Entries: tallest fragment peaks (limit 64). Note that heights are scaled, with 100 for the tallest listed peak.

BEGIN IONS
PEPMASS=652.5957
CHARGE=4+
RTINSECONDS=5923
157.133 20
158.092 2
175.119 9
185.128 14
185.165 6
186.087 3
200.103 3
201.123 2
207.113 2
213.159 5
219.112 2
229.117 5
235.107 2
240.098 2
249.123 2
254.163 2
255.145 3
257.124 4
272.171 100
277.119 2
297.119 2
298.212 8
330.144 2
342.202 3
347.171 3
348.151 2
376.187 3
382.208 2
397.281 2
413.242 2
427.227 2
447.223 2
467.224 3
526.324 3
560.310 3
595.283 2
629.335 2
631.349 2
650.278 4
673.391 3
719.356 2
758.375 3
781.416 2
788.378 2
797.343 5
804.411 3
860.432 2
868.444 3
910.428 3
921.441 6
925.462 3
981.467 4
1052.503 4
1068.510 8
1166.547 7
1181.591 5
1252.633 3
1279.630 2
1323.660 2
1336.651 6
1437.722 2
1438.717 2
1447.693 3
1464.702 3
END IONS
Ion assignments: 175.119 is y1+ +R, 272.171 is y2+ +P, 629.335 is y5+ +NKD, 758.375 is y6+ +E, 921.441 is y7+ +Y, 1068.510 is y8+ +F, 1181.591 is y9+ +L, 1252.633 is y10+ +A, 1323.660 is y11+ +A, 1437.722 is y12+ +N, 719.356 is y12++, 804.411 is y14++ +GL, 868.444 is y15++ +Q, 185.128 is b2+ +AI, 298.212 is b3+ +I, 397.281 is b4+ +V, 526.324 is b5+ +E, 673.391 is b6+ +F, 158.092 is y1-NH3+, 254.163 is y2-H2O+, 255.145 is y2-NH3+, 157.133 is a2+, 185.165 is IV-CO internal, 186.087 is QG internal, 200.103 is AQ internal, 201.123 is VE-CO internal, 213.159 is IV internal, 219.112 is FA internal, 229.117 is VE internal, 249.123 is EF-CO internal, 257.124 is QQ internal, 277.119 is EF internal, 342.202 is IVE internal, 347.171 is FAQ internal, 376.187 is VEF internal, 427.227 is QQGL internal, 447.223 is VEFA internal, 1438.717 is y12+ isotope
Likeliest peptide: AIIVEFAQQGLNAALFYENKDPR
Conf.: confident, 99%
Monoisotopic mass: 2606.3493 Da | Share of listed intensity explained: 77% | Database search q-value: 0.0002 | Measured neutral mass: 2606.354 Da | Order not fixed by the main ion series: A1-I2, A7-Q8, G10-L11, N19-D21

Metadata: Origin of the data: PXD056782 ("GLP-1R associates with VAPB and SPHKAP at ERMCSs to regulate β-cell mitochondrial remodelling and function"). Source species: Rattus norvegicus. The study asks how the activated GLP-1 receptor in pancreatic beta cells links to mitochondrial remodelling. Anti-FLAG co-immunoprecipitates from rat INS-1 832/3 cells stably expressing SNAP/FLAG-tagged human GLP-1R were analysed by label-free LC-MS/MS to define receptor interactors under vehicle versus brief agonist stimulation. Sample conditions: material: beta cell line (insulinoma cells); extract: anti-FLAG co-immunoprecipitate, on-bead tryptic digest. Digest: trypsin. Instrument = Q Exactive; fragmentation = HCD.